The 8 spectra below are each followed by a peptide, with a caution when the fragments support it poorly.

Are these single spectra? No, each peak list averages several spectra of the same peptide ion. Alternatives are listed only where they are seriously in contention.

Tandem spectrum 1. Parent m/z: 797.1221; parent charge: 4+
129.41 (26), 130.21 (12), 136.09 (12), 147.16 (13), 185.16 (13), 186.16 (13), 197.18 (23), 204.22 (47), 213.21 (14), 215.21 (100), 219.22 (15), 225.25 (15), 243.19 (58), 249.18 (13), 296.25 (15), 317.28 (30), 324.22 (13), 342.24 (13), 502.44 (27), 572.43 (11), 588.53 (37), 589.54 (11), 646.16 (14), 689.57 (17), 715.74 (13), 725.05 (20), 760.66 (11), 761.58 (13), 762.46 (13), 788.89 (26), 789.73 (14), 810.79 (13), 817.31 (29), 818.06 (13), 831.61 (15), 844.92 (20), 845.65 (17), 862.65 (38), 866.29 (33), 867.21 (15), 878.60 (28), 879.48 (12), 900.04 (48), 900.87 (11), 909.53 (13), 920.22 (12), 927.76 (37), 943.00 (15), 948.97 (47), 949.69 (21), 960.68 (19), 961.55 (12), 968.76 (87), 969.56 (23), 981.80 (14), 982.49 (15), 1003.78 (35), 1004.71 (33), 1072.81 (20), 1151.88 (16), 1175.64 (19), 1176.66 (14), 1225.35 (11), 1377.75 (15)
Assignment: ELVFTM(ox)FGTHAPDFGAASDGDGDRNMILGK (confidence 0.99)
Modifications: oxidation on M6
Calculated mass: 3184.4594 Da
Peak annotations: y1 147.16 | y2 204.22 | y3 317.28 | y7 831.61 | y9 1003.78 | y9^2+ 502.44 | y11 1175.64 | y11^2+ 588.53 | y13 1377.75 | y13^2+ 689.57 | y14^2+ 725.05 | y15^2+ 760.66 | y16^2+ 788.89 | y17^2+ 862.65 | y18^2+ 920.22 | y19^2+ 968.76 | y21^2+ 1072.81 | y23^2+ 1151.88 | y24^2+ 1225.35 | y24^3+ 817.31 | y25^3+ 866.29 | y26^3+ 900.04 | b2 243.19 | b3 342.24 | y2-H2O 186.16 | b2-H2O 225.25 | b3-H2O 324.22 | b5-H2O 572.43 | a2 215.21 | y12^2+ or y19^3+ 646.16 | y11 13C 1176.66

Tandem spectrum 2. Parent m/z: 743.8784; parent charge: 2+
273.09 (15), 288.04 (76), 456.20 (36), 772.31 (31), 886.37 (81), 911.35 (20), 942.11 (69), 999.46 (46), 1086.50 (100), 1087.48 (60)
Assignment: DTALSINSNDAIPR (confidence 0.90)
Modifications: none
Calculated mass: 1485.7423 Da
Peak annotations: y4 456.20 | y7 772.31 | y8 886.37 | y9 999.46 | y10 1086.50 | b3 288.04 | y10 13C 1087.48

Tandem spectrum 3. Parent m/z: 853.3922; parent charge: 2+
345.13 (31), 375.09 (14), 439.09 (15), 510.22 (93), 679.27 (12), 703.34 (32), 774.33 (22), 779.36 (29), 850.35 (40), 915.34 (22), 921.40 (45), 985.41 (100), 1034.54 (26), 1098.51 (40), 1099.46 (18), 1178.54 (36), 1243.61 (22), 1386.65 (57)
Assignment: ATM(ox)GSGSLAAM(ox)SVFESK (confidence 0.90)
Modifications: oxidation on M3 and oxidation on M11
Calculated mass: 1704.7699 Da
Peak annotations: y4 510.22 | y9 985.41 | y10 1098.51 | y14 1386.65 | y3-H2O 345.13 | y6-NH3 679.27 | b8-H2O 703.34 | b9-H2O 774.33 | b13-H2O 1178.54 | y10 13C 1099.46

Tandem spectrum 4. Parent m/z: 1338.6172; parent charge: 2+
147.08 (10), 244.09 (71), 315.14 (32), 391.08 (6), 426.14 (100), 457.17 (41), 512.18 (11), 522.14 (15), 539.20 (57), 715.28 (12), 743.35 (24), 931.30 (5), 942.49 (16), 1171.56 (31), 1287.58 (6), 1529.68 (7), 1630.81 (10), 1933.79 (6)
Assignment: DNLTLWTSDTNEDGGDEIKDAAAPK (confidence 0.90)
Modifications: none
Calculated mass: 2675.2198 Da
Peak annotations: y1 147.08 | y2 244.09 | y5 457.17 | y9 942.49 | y12 1171.56 | y15 1529.68 | y16 1630.81 | y19 1933.79 | b6 743.35 | b8 931.30 | b4-H2O 426.14 | b5-H2O 539.20 | a6 715.28 | y3 or a3 315.14

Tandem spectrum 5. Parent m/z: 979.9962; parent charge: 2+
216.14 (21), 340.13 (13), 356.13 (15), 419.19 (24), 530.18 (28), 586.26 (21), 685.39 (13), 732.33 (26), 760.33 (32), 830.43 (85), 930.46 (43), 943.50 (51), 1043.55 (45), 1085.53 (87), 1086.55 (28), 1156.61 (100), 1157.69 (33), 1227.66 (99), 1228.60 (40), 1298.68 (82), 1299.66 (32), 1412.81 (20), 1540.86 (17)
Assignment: EM(ox)AAELAAAAALGADVAELR (confidence 0.90)
Modifications: oxidation on M2
Calculated mass: 1957.9779 Da
Peak annotations: y8 830.43 | y9 943.50 | y11 1085.53 | y12 1156.61 | y13 1227.66 | y14 1298.68 | y16 1540.86 | b4 419.19 | b7 732.33 | y6-NH3 685.39 | b5-H2O 530.18 | y11 13C 1086.55 | y12 13C 1157.69 | y13 13C 1228.60 | y14 13C 1299.66

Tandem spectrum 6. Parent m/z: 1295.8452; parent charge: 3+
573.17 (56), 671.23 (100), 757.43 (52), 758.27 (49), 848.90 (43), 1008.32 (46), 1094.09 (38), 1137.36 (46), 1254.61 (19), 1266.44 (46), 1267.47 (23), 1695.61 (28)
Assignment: EVDVEVPADEDETSEEEDSSPETTEEETEEDEEK (confidence 0.60)
Peak annotations: y8 1008.32 | y9 1137.36 | y10 1266.44 | b6 671.23 | y10 13C 1267.47

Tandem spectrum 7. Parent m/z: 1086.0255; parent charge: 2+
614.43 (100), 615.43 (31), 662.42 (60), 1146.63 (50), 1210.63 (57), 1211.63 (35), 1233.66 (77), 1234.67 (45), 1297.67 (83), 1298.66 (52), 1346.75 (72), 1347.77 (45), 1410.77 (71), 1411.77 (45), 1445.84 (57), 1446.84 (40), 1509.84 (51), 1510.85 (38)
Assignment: DLYGNVVLSGGSTM(ox)FPGIGDR (confidence 0.90)
Modifications: oxidation on M14
Calculated mass: 2170.0365 Da
Peak annotations: y6 614.43 | y12 1210.63 | y13 1297.67 | y14 1410.77 | y15 1509.84 | b6 662.42 | y6 13C 615.43 | y12 13C 1211.63 | y13 13C 1298.66 | y14 13C 1411.77 | y15 13C 1510.85

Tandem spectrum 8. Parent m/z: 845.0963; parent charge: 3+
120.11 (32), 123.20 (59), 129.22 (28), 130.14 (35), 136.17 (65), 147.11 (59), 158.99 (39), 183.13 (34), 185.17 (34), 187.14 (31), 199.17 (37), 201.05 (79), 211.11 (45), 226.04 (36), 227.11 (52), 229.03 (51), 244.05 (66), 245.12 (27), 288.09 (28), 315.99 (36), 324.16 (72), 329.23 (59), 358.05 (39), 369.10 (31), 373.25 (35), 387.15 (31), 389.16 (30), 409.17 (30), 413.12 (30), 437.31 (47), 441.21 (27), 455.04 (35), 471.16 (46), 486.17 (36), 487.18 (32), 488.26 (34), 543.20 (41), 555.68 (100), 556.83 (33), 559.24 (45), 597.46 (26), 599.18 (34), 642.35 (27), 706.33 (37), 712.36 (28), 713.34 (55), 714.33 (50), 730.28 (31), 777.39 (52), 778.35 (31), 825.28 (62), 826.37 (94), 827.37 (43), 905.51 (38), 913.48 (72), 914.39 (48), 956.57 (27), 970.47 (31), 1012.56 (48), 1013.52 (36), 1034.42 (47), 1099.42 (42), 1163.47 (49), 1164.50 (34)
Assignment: ENYPLLIIAEDVEEQAM(ox)ADLIK (confidence 0.99)
Modifications: oxidation on M17
Calculated mass: 2532.2669 Da
Peak annotations: y1 147.11 | y3 373.25 | y4 488.26 | y5 559.24 | y6 706.33 | y7 777.39 | y8 905.51 | y9 1034.42 | y10 1163.47 | b2 244.05 | b6 730.28 | b8 956.57 | b2-H2O 226.04 | b4-H2O 486.17 | b5-H2O 599.18 | b6-H2O 712.36 | y7^2+ or b3-H2O 389.16 | immonium Y 136.17 | y7 13C 778.35 | y10 13C 1164.50

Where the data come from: The sample is from Zea mays. Peptides were fragmented with HCD. MS2 resolution: low (0.5 m/z tolerance).